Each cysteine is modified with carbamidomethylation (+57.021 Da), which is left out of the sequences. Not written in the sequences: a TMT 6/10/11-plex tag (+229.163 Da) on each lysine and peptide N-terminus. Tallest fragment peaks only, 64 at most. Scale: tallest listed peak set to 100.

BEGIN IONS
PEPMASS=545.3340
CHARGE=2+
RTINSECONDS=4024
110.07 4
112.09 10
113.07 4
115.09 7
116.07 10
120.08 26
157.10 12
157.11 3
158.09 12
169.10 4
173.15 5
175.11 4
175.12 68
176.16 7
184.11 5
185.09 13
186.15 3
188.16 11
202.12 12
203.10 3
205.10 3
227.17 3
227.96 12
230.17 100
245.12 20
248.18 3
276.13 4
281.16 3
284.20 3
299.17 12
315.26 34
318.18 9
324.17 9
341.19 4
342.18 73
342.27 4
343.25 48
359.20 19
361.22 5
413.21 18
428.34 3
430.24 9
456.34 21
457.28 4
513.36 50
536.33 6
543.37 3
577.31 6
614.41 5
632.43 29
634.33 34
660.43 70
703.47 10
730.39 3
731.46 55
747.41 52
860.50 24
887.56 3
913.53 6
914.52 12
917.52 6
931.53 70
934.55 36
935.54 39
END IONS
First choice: LLGFAPSR
Match probability: 0.99
Modifications: only the fixed ones; Theoretical neutral mass: 1088.6545 Da; Mass error: -1.0 ppm; Bond coverage: 6 of 7; From protein: Calcium load-activated calcium channel (anon-37B-2, Q9VJ11); Residues: 158-165; Protein's organism: Drosophila melanogaster; Order taken from the database: P6-S7
Fragment annotation: y1 (175.12); y3 (359.20); y4 (430.24); y5 (577.31); y6 (634.33); y7 (747.41); b1 (343.25); b2 (456.34); b3 (513.36); b4 (660.43); b5 (731.46); y1-H2O (157.11); y1-NH3 (158.09); y2-NH3 (245.12); y3-H2O (341.19); y3-NH3 (342.18); y4-NH3 (413.21); y7-NH3 (730.39); a1 (315.26); a2 (428.34); a4 (632.43); a5 (703.47); precursor-H2O++ (536.33); PS-CO internal (157.10); AP internal (169.10); PS internal (185.09); GF internal (205.10); GFA internal (276.13); LGF internal (318.18); immonium R-NH3 (112.09); immonium F (120.08); tag ion (230.17)

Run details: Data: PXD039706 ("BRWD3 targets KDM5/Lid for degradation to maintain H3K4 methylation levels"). Taxonomy: Drosophila melanogaster. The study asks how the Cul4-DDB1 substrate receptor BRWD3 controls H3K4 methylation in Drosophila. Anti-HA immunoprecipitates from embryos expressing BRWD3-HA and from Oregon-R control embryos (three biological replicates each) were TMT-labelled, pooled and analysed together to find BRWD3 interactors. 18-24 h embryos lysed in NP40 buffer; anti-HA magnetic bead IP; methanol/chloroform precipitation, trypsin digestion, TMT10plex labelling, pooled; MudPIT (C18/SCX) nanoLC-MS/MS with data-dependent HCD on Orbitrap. Recorded for this sample: material: embryos; time: 18-24 h after egg laying; extract: anti-HA immunoprecipitation; mixed conditions: BRWD3-HA IP and Oregon-R control IP, 3 replicates each. The proteins underwent trypsin digestion. Acquisition: HCD on Orbitrap Fusion.